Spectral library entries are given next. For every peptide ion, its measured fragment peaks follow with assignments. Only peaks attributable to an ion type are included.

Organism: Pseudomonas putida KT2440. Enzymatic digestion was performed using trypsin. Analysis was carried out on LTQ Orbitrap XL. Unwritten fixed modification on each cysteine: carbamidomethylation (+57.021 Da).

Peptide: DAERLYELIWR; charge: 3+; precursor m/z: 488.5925
102.055 37 immonium E
136.075 100 immonium Y
159.076 63 a2
159.091 21 immonium W
175.119 80 y1
361.198 86 y2
472.214 14 b4
474.281 62 y3
587.362 61 y4
630.848 7 y9-NH3^2
639.355 47 y9^2
716.401 27 y5
877.398 54 b7
Match confidence: 98%